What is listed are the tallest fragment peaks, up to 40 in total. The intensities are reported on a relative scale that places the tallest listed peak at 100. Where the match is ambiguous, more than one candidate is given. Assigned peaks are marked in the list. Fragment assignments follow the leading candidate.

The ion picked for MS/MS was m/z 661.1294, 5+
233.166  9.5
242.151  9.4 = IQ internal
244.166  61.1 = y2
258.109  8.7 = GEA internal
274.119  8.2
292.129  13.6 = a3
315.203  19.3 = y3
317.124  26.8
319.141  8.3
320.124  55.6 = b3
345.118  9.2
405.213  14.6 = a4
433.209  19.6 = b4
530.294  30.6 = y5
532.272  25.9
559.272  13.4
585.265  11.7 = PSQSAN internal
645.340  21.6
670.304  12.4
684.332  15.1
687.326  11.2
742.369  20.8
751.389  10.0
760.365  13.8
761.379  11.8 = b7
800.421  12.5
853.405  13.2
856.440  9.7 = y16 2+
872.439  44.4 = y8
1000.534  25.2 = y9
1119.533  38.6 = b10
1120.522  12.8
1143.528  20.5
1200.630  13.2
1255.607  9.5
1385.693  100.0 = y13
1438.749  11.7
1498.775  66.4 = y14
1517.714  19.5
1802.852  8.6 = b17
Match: N[+0.9840]GFIQSLKDDPSQSANVLGEAQKLNDSQAPK picked at isotope +1
How sure: tentative, 55%
Other possibilities: N[+0.9840]GFIQSLKDDPSQ[+0.9840]SANVLGEAQKLNDSQAPK - doubtful, 20%; N[+0.9840]GFIQSLKDDPSQSAN[+0.9840]VLGEAQKLNDSQAPK - doubtful, 10%
Source protein: Immunoglobulin G-binding protein A (spa, P38507); Location: 62-92; Precursor neutral mass: 3300.611 Da (M+1 peak)

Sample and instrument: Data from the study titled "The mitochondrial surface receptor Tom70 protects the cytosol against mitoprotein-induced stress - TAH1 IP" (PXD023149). Sample: Saccharomyces cerevisiae. Sample details: material: cell lysate; extract: GFP-Trap immunoprecipitate. Digestion: trypsin. The instrument used was Q Exactive HF. The peak lists were processed by MaxQuant, which moves fragments of known charge to their 1+ m/z.